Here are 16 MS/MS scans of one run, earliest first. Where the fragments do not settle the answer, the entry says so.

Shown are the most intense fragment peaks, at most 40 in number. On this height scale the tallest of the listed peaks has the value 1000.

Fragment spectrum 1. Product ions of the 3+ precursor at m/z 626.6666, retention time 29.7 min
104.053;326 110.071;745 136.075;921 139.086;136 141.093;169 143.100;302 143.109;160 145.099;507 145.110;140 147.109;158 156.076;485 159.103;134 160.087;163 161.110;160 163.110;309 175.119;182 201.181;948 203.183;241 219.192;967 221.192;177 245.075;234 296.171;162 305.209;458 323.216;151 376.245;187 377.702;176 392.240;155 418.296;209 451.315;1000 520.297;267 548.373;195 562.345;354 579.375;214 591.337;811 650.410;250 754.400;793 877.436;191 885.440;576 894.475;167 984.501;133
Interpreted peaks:
451.32 → y1 +K(+304.21)
579.38 → y2 +Q
650.41 → y3 +A
894.48 → y5 +DE
392.24 → b1 +(+304.21)-S
520.30 → b2 +Q
591.34 → b3 +A
754.40 → b4 +Y
885.44 → b5 +M
984.50 → b6 +V
562.35 → y2-NH3
245.08 → internal-DE
104.05 → immonium M
136.08 → immonium Y
305.21 → whole tag
Sequence: (+304.21)-SQAYMVDEAQK(+304.21)
Probability correct: 99%
PTMs: an iTRAQ 8-plex tag on the N-terminus and an iTRAQ 8-plex tag on K11 | Share of listed intensity explained: 48% | Backbone bonds with an ion: 9 of 10 | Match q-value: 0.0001 | Observed mass: 1876.978 Da | Cleavage: one end was not made by the enzyme | Residues whose order the peaks leave open: D7-E8

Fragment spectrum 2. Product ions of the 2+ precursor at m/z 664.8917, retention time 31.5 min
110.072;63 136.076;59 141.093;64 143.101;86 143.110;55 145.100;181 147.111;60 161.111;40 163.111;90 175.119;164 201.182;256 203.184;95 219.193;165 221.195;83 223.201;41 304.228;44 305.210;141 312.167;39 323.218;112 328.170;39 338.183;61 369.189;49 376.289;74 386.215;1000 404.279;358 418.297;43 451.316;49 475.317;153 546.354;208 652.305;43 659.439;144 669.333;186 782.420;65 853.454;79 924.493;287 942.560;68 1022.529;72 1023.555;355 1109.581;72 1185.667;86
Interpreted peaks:
175.12 → y1 +R
386.22 → y4 +GPG
669.33 → y7 +PAD
782.42 → y8 +L
853.45 → y9 +A
924.49 → y10 +A
404.28 → b1 +(+304.21)-V
475.32 → b2 +A
546.35 → b3 +A
659.44 → b4 +L
942.56 → b7 +PAD
312.17 → y3-NH3
369.19 → y4-NH3
652.31 → y7-NH3
376.29 → a1
Sequence: (+304.21)-VAALPADGPGR at M+1
Probability correct: 99%
PTMs: an iTRAQ 8-plex tag on the N-terminus | Share of listed intensity explained: 55% | Backbone bonds with an ion: 6 of 10 | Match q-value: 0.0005 | From protein: Uncharacterized protein (C7M84_025518, A0A423TY10) | Position in protein: 163-173 | Observed mass: 1327.769 Da (M+1 peak) | Residues whose order the peaks leave open: P5-D7, G8-G10

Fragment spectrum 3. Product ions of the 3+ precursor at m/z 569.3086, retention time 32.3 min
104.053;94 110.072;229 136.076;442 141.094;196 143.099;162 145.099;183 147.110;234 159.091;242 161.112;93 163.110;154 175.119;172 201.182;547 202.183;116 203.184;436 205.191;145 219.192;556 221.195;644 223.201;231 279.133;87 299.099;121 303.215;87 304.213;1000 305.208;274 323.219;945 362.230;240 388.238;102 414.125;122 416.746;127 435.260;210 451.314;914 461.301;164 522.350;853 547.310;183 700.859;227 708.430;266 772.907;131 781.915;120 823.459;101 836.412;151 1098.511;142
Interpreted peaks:
175.12 → y1 +R
304.21 → y2^2 +K(+304.21)
435.26 → y4^2 +FD
362.23 → b1 +(+304.21)-G
461.30 → b2 +V
836.41 → b5 +MED
1098.51 → b7 +FD
104.05 → immonium M
Sequence: (+304.21)-GVMEDFDK(+304.21)R at M+1
Probability correct: 98%
PTMs: an iTRAQ 8-plex tag on the N-terminus and an iTRAQ 8-plex tag on K8 | Share of listed intensity explained: 19% | Backbone bonds with an ion: 5 of 8 | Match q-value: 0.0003 | From protein: Ribosomal RNA-processing protein 7 C-terminal domain-containing protein (C7M84_000298, A0A3R7MGD6) | Position in protein: 45-53 | Observed mass: 1704.904 Da (M+1 peak) | Residues whose order the peaks leave open: M3-D5, F6-D7

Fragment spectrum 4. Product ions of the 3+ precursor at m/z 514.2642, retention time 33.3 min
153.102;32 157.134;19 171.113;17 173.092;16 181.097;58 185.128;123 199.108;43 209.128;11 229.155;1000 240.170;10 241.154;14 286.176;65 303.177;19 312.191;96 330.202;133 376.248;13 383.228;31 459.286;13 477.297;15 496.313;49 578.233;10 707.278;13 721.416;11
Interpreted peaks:
303.18 → y3 +GAR
578.23 → y5 +C(+57.02)N(+0.98)
707.28 → y6 +E
376.25 → b1 +(+304.21)-A
477.30 → b2 +T
721.42 → b4 +PF
459.29 → b2-H2O
Sequence: (+304.21)-ATPFIEC(+57.02)N(+0.98)GAR
Probability correct: 90%
PTMs: an iTRAQ 8-plex tag on the N-terminus, carbamidomethylation on C7 and deamidation on N8 | Share of listed intensity explained: 5% | Backbone bonds with an ion: 6 of 10 | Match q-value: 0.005 | From protein: Collagen IV NC1 domain-containing protein (C7M84_013054, A0A3R7QIQ8) | Position in protein: 933-943 | Observed mass: 1539.771 Da | Residues whose order the peaks leave open: P3-F4, C7-N8, G9-R11

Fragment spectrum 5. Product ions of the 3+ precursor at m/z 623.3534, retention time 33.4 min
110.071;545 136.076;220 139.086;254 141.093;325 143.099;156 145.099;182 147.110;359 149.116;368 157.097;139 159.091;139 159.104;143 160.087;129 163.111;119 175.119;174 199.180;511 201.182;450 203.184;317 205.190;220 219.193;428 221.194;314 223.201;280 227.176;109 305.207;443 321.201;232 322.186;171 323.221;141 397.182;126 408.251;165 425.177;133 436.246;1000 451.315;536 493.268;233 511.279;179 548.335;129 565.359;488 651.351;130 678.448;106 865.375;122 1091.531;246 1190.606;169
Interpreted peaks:
451.32 → y1 +K(+304.21)
565.36 → y2 +N
678.45 → y3 +I
227.18 → b2 +LI
651.35 → b6
1091.53 → b10
1190.61 → b11 +V
548.34 → y2-NH3
199.18 → a2
425.18 → internal-TEGH
110.07 → immonium H
Sequence: LITEGHPEVDVINK(+304.21)
Probability correct: 90%
PTMs: an iTRAQ 8-plex tag on K14 | Share of listed intensity explained: 29% | Backbone bonds with an ion: 6 of 13 | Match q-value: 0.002 | From protein: Spectrin alpha chain (C7M84_018870, A0A3R7LUE4) | Position in protein: 219-232 | Observed mass: 1867.038 Da | Residues whose order the peaks leave open: T3-H6, P7-D10

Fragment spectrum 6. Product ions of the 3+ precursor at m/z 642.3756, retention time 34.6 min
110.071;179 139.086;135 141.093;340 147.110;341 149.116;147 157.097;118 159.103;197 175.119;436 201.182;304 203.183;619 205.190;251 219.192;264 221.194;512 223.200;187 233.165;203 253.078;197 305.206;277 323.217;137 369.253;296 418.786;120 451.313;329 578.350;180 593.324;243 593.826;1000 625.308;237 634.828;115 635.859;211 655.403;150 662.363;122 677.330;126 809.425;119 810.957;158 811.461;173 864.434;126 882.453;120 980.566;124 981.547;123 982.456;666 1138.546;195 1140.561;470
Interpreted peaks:
451.31 → y1 +K(+304.21)
655.40 → y3 +FG
369.25 → b1^2 +(+304.21)-K(+304.21)
418.79 → b2^2 +V
578.35 → b5^2 +GFD
635.86 → b6^2 +D
Sequence: (+304.21)-K(+304.21)VGFDDFGK(+304.21)
Probability correct: 60%
Observed mass: 1924.105 Da

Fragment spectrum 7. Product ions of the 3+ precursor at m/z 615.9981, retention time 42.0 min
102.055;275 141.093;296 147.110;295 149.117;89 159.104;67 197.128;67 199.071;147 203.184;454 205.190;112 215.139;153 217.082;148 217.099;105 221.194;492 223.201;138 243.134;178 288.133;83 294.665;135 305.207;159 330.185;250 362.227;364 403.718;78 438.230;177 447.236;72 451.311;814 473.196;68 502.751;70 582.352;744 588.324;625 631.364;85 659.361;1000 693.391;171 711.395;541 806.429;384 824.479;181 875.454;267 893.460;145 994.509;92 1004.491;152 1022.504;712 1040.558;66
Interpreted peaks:
451.31 → y1 +K(+304.21)
582.35 → y2 +M
711.40 → y3 +E
824.48 → y4 +I
1040.56 → y6 +SE
362.23 → b1 +(+304.21)-G
588.32 → b3 +PE
659.36 → b4 +A
806.43 → b5 +F
893.46 → b6 +S
1022.50 → b7 +E
693.39 → y3-H2O
875.45 → b6-H2O
1004.49 → b7-H2O
631.36 → a4
994.51 → a7
199.07 → internal-SE-H2O
215.14 → internal-EI-CO
217.08 → internal-SE
243.13 → internal-EI
102.06 → immonium E
Sequence: (+304.21)-GPEAFSEIEMK(+304.21)
Probability correct: 99%
PTMs: an iTRAQ 8-plex tag on the N-terminus and an iTRAQ 8-plex tag on K11 | Share of listed intensity explained: 69% | Backbone bonds with an ion: 9 of 10 | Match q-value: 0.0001 | Observed mass: 1844.972 Da | Cleavage: one end was not made by the enzyme | Residues whose order the peaks leave open: P2-E3

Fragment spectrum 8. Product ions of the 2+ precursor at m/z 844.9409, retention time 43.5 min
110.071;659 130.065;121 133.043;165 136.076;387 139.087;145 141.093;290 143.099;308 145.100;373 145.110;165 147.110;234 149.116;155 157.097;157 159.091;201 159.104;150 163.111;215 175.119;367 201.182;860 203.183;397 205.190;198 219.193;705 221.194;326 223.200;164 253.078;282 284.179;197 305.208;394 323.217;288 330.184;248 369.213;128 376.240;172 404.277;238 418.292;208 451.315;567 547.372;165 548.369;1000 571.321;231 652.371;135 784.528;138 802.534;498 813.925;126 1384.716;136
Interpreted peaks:
175.12 → y1 +R
404.28 → b1 +(+304.21)-V
110.07 → immonium H
Sequence: (+304.21)-VMQESAEAARHR
Probability correct: 25%
Competing matches: (+304.21)-VEWFHN(+0.98)GEPLR (15%)
Observed mass: 1687.867 Da

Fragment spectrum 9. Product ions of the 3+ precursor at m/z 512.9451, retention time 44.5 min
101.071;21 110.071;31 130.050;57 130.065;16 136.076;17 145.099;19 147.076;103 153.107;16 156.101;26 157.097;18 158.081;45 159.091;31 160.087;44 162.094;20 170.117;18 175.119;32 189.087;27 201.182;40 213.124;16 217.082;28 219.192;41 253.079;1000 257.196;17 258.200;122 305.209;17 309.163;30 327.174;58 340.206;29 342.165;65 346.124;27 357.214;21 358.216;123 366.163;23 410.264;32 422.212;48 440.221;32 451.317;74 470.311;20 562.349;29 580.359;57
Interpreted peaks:
451.32 → y1 +K(+304.21)
580.36 → y2 +E
217.08 → b2 +SE
346.12 → b3 +E
562.35 → y2-H2O
189.09 → a2
101.07 → immonium Q
159.09 → immonium W
Sequence: SEELWQAIEK(+304.21)
Probability correct: 55%
Observed mass: 1535.813 Da

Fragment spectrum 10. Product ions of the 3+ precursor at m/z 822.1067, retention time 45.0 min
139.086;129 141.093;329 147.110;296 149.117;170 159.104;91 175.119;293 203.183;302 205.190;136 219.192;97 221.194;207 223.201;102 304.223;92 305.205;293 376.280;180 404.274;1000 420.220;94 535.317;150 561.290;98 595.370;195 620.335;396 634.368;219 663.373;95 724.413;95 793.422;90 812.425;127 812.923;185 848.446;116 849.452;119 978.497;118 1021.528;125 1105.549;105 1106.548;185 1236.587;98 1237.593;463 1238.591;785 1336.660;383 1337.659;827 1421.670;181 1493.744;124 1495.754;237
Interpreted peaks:
595.37 → y3 +GSK(+304.21)
724.41 → y4 +E
634.37 → b3 +(+304.21)-TLD
Sequence: (+304.21)-TLDPYSTGELSSALEGSK(+304.21) at M+1
Probability correct: 60%
Observed mass: 2463.298 Da (M+1 peak)

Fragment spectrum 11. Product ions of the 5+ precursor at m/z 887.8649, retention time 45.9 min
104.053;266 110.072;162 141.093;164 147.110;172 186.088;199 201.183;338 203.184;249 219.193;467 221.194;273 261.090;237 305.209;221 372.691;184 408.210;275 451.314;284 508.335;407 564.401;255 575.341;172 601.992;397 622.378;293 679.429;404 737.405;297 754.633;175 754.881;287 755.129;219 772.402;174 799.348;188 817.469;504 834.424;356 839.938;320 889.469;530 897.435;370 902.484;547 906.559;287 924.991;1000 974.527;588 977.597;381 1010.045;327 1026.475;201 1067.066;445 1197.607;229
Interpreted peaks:
564.40 → y2 +K(+304.21)L
679.43 → y3 +D
906.56 → y5 +NI
977.60 → y6 +A
372.69 → b4^2
408.21 → b5^2 +A
902.48 → b11^2
601.99 → b11^3
772.40 → b16^3
834.42 → b18^3 +GE
110.07 → immonium H
Sequence: (+304.21)-AC(+57.02)AHAIAEENK(+304.21)PGDEIGELSENAGEASVANIDK(+304.21)L
Probability correct: 90%
PTMs: an iTRAQ 8-plex tag on the N-terminus, carbamidomethylation on C2, an iTRAQ 8-plex tag on K11 and an iTRAQ 8-plex tag on K33 | Share of listed intensity explained: 27% | Backbone bonds with an ion: 9 of 33 | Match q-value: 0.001 | Observed mass: 4434.288 Da | Cleavage: one end was not made by the enzyme | Residues whose order the peaks leave open: A1-H4, I6-K11, P12-I16, G17-E18, L19-V28, N30-I31, K33-L34

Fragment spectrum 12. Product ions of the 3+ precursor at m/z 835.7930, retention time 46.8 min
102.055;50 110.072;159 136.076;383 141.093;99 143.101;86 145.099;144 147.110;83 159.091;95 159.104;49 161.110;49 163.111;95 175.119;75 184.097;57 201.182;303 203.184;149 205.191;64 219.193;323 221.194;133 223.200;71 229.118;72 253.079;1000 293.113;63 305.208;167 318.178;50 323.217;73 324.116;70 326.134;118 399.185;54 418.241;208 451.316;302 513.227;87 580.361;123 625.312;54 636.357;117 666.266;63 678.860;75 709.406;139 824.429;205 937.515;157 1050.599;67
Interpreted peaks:
451.32 → y1 +K(+304.21)
580.36 → y2 +E
824.43 → y4 +DE
937.52 → y5 +I
1050.60 → y6 +L
678.86 → b9^2
102.06 → immonium E
136.08 → immonium Y
Sequence: FK(+304.21)ELGNAYEVLIDEEK(+304.21)
Probability correct: 90%
PTMs: an iTRAQ 8-plex tag on K2 and an iTRAQ 8-plex tag on K16 | Share of listed intensity explained: 24% | Backbone bonds with an ion: 6 of 15 | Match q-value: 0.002 | From protein: J domain-containing protein (C7M84_023346, A0A423U424) | Position in protein: 136-151 | Observed mass: 2504.357 Da | Residues whose order the peaks leave open: F1-E9, D13-E14

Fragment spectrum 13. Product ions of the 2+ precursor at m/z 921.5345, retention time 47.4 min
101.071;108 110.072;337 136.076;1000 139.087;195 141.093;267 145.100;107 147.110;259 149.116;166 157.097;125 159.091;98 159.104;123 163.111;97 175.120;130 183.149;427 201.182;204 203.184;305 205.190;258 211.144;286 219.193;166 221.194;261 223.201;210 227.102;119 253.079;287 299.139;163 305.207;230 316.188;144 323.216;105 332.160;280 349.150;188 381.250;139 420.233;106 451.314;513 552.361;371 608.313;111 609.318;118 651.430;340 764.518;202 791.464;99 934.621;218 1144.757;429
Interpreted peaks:
451.31 → y1 +K(+304.21)
552.36 → y2 +T
651.43 → y3 +V
764.52 → y4 +I
934.62 → y6 +GL
1144.76 → y8 +PI
332.16 → b3-H2O
349.15 → internal-YGQ
381.25 → internal-PIGL
101.07 → immonium Q
136.08 → immonium Y
Sequence: VSYYGQPIGLIVTK(+304.21)
Probability correct: 90%
PTMs: an iTRAQ 8-plex tag on K14 | Share of listed intensity explained: 41% | Backbone bonds with an ion: 6 of 13 | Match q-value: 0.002 | From protein: Putative xanthine dehydrogenase-like (C7M84_017828, A0A3R7LTW6) | Position in protein: 1444-1457 | Observed mass: 1841.054 Da | Residues whose order the peaks leave open: V1-Q6, P7-I8, G9-L10

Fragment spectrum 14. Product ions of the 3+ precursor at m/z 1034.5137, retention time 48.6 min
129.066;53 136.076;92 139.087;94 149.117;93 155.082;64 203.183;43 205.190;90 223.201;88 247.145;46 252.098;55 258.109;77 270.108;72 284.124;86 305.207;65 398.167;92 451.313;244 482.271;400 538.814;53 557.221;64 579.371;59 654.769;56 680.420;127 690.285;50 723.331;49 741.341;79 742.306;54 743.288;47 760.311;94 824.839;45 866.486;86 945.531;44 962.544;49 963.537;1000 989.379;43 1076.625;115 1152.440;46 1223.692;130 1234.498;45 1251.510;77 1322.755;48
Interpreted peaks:
451.31 → y1 +K(+304.21)
579.37 → y2 +Q
680.42 → y3 +T
866.49 → y5 +GE
963.54 → y6 +P
482.27 → y6^2
1076.63 → y7 +L
538.81 → y7^2
1223.69 → y8 +F
1322.76 → y9 +V
760.31 → b8
989.38 → b11 +GGD
1152.44 → b12 +Y
1251.51 → b13 +V
945.53 → y6-H2O
557.22 → b6-H2O
742.31 → b8-H2O
743.29 → b8-NH3
1234.50 → b13-NH3
129.07 → internal-AG
155.08 → internal-PG
247.15 → internal-VF
258.11 → internal-GAE
284.12 → internal-PGE
136.08 → immonium Y
Sequence: TEDGTANAGGDYVGAEGTLVFLPGETQK(+304.21)
Probability correct: 90%
PTMs: an iTRAQ 8-plex tag on K28 | Share of listed intensity explained: 76% | Backbone bonds with an ion: 12 of 27 | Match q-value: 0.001 | From protein: Calx-beta domain-containing protein (C7M84_009545, A0A3R7PHL7) | Position in protein: 376-403 | Observed mass: 3100.519 Da | Residues whose order the peaks leave open: T1-A8, G9-D11, G14-L19, G24-E25

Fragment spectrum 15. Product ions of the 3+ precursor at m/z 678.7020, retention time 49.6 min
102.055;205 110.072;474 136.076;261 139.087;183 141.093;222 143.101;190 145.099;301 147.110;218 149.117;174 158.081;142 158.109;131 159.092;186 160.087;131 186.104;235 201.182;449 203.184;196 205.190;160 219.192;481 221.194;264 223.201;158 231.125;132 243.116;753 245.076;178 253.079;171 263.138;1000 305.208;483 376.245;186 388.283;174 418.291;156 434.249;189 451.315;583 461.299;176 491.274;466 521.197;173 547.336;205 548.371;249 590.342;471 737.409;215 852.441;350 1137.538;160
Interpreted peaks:
263.14 → y2 +PF
376.25 → b1 +(+304.21)-A
491.27 → b2 +D
590.34 → b3 +V
737.41 → b4 +F
852.44 → b5 +D
1137.54 → b8-H2O
102.06 → immonium E
305.21 → whole tag
Sequence: (+304.21)-ADVFDESSLAK(+304.21)PF
Probability correct: 99%
PTMs: an iTRAQ 8-plex tag on the N-terminus and an iTRAQ 8-plex tag on K11 | Share of listed intensity explained: 31% | Backbone bonds with an ion: 6 of 12 | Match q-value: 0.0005 | From protein: Putative flavin reductase (NADPH)-like isoform X1 (C7M84_016822, A0A3R7PFX0) | Position in protein: 49-61 | Observed mass: 2033.084 Da | Cleavage: one end was not made by the enzyme | Residues whose order the peaks leave open: E6-K11, P12-F13

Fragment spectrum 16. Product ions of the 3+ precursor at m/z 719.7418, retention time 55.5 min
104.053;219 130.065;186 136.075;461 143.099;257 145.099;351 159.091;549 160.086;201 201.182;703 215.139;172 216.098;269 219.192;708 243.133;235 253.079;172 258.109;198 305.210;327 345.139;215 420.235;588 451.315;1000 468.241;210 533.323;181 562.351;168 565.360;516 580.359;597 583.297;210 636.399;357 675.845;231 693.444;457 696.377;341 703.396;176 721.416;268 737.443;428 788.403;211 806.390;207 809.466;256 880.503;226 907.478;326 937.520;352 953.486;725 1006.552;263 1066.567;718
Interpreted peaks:
451.32 → y1 +K(+304.21)
580.36 → y2 +E
693.44 → y3 +L
420.24 → b1 +(+304.21)-N(+0.98)
533.32 → b2 +L
721.42 → b4 +ST
907.48 → b5 +W
1006.55 → b6 +V
562.35 → y2-H2O
703.40 → b4-H2O
345.14 → internal-TNE
159.09 → immonium W
305.21 → whole tag
Sequence: (+304.21)-N(+0.98)LSTWVTNELLEK(+304.21) at M+1
Probability correct: 90%
PTMs: an iTRAQ 8-plex tag on the N-terminus, deamidation on N1 and an iTRAQ 8-plex tag on K13 | Share of listed intensity explained: 36% | Backbone bonds with an ion: 8 of 12 | From protein: Hrp65 protein (C7M84_020310, A0A423SCI3) | Position in protein: 116-128 | Observed mass: 2156.204 Da (M+1 peak) | Residues whose order the peaks leave open: S3-T4, T7-L10

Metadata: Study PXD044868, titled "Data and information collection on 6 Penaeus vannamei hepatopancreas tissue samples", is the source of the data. The biological material was derived from Penaeus vannamei. Hepatopancreas protein extraction, iTRAQ labelling of pooled subgroups (3 per group), LC-MS/MS on a Q Exactive HF. Digestion was done with trypsin. Source instrument: Q Exactive HF.